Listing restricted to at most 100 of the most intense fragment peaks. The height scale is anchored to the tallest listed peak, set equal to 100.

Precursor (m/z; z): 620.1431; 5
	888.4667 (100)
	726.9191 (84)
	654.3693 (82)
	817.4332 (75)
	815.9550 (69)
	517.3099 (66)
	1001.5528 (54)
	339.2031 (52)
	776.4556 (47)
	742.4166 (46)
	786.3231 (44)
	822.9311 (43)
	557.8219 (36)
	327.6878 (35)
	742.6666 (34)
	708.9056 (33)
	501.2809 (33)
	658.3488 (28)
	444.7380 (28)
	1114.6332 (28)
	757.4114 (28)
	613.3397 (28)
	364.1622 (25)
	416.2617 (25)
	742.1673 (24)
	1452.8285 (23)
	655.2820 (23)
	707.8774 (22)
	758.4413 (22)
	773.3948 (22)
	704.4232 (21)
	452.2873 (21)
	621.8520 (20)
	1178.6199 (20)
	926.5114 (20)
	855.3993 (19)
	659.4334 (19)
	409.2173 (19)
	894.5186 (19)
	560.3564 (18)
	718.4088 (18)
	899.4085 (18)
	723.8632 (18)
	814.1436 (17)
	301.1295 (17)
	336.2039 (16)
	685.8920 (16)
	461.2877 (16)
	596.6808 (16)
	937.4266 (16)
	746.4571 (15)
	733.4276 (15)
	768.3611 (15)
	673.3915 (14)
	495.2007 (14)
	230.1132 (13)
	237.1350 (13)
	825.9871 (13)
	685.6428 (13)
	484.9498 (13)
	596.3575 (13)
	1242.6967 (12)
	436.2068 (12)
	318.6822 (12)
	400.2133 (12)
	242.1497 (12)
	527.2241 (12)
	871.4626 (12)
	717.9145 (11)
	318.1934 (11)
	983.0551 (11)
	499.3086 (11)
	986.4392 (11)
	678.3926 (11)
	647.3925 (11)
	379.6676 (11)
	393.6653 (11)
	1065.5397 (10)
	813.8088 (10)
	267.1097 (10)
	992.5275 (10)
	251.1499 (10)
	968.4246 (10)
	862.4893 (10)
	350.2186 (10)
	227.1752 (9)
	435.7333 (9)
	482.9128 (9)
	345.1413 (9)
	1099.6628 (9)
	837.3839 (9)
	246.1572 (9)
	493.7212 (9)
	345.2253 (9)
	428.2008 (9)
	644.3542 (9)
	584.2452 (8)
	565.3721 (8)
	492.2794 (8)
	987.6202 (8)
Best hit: MPEHYGALSPILHVVPLQLLAYHTAVAR (0.99)
Mods: none
Theoretical neutral mass: 3095.6743 Da
Mass error: +1.6 ppm
Explained intensity: 70%
Cleavages seen: 20 of 27
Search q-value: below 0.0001
Organism: Myxococcus xanthus
Observed mass: 3095.679 Da
Explained peaks:
- 888.47: y8
- 726.92: y13^2
- 654.37: y6
- 817.43: y7
- 517.31: y5
- 1001.55: y9
- 339.20: internal PLQ
- 776.46: y14^2
- 786.32: b7
- 822.93: b15^2
- 557.82: y10^2
- 327.69: y6^2
- 501.28: y9^2
- 444.74: y8^2
- 1114.63: y10
- 613.34: y11-NH3^2
- 364.16: internal PEH
- 416.26: y4
- 1452.83: y13
- 655.28: internal PEHYGA
- 773.39: b14^2
- 704.42: y19^3
- 452.29: internal PLQL
- 621.85: y11^2
- 409.22: y7^2
- 894.52: y16^2
- 560.36: internal PILHV
- 718.41: y13-NH3^2
- 899.41: b8
- 723.86: b13^2
- 814.14: y23^3 iso1
- 301.13: internal HY
- 336.20: internal HVV
- 461.29: internal PILH
- 596.68: y16^3
- 733.43: y20^3
- 495.20: b4
- 237.14: internal HV
- 825.99: y15^2
- 484.95: y13^3
- 1242.70: y11
- 318.68: y6-H2O^2
- 400.21: y7-H2O^2
- 242.15: internal LQ
- 527.22: internal PEHY
- 871.46: b16^2
- 717.91: y13-H2O^2
- 986.44: b9
- 678.39: y12^2
- 393.67: b7^2
- 813.81: y23^3
- 267.11: internal EH
- 251.15: internal LH
- 968.42: b9-H2O
- 350.22: internal LHV
- 227.18: internal IL
- 435.73: y8-H2O^2
- 482.91: b13^3
- 246.16: y2
- 493.72: b9^2
- 345.23: y3
- 584.25: internal PEHYG
- 565.37: internal PLQLL
- 492.28: y9-H2O^2

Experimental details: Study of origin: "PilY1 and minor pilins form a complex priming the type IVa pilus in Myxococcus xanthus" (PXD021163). The specimen is from Myxococcus xanthus DK 1622. Sample conditions: strain: DK1622 derivative. Enzyme used for proteolysis: trypsin. Spectra from Q Exactive.